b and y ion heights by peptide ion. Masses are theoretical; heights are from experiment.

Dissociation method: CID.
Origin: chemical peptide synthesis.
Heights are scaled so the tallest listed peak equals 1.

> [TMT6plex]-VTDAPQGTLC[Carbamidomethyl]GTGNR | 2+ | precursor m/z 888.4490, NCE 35
329.239	0.090 [b1]
346.183	0.010 [y3]
430.286	0.060 [b2]
447.231	0.030 [y4]
504.252	0.030 [y5]
545.313	1.000 [b3]
616.350	0.230 [b4]
664.283	0.050 [y6]
713.403	0.020 [b5]
724.333	0.020 [y14++]
777.367	0.050 [y7]
841.462	0.060 [b6]
878.415	0.050 [y8]
898.483	0.010 [b7]
935.436	0.080 [y9]
999.531	0.050 [b8]
1063.495	0.020 [y10]
1112.615	0.070 [b9]
1160.548	0.410 [y11]
1231.585	0.980 [y12]
1272.646	0.040 [b10]
1329.667	0.030 [b11]
1346.612	0.070 [y13]
1430.715	0.020 [b12]
1447.659	0.170 [y14]
1601.779	0.040 [b14]

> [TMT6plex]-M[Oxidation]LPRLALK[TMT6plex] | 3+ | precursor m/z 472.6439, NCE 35
188.642	0.050 [y1++]
280.702	0.010 [y3++]
337.244	0.010 [y4++]
372.225	0.440 [b4++]
376.276	1.000 [y1]
377.206	0.210 [b1]
415.295	0.070 [y5++]
428.767	0.210 [b5++]
464.286	0.390 [b6++]
489.360	0.620 [y2]
490.290	0.380 [b2]
520.363	0.080 [y7++]
520.828	0.330 [b7++]
560.397	0.370 [y3]
587.342	0.020 [b3]
673.481	0.640 [y4]

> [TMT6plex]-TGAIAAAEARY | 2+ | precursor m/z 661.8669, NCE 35
331.218	0.070 [b1]
338.182	0.020 [y2]
388.239	0.070 [b2]
409.219	0.750 [y3]
459.276	0.210 [b3]
468.251	0.010 [y9++]
538.262	0.040 [y4]
571.330	0.400 [b10++]
572.361	0.310 [b4]
609.299	0.090 [y5]
643.398	0.310 [b5]
680.336	0.090 [y6]
714.435	0.350 [b6]
751.373	0.230 [y7]
785.472	0.350 [b7]
864.457	0.150 [y8]
914.514	1.000 [b8]
935.495	0.060 [y9]
985.552	0.110 [b9]
992.516	0.250 [y10]

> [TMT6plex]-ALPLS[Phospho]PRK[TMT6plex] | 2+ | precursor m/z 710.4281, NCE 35
301.207	0.130 [b1]
376.276	0.200 [y1]
414.291	0.290 [b2]
455.260	0.150 [y5++]
503.786	0.110 [y6++]
511.344	0.070 [b3]
522.794	0.050 [b7++]
532.377	0.010 [y2]
560.328	0.070 [y7++]
624.428	0.070 [b4]
629.430	1.000 [y3]
791.427	0.010 [b5]
796.428	0.030 [y4]
909.512	0.070 [y5]
1006.565	0.150 [y6]
1044.580	0.070 [b7]
1119.649	0.020 [y7]

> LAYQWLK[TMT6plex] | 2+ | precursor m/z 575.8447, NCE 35
185.128	0.010 [b2]
348.192	0.080 [b3]
376.276	0.980 [y1]
402.252	0.090 [y4++]
476.250	0.230 [b4]
483.784	0.530 [y5++]
489.360	1.000 [y2]
519.303	0.070 [y6++]
662.330	0.440 [b5]
675.439	0.930 [y3]
775.414	0.410 [b6]
803.498	0.150 [y4]
966.561	0.030 [y5]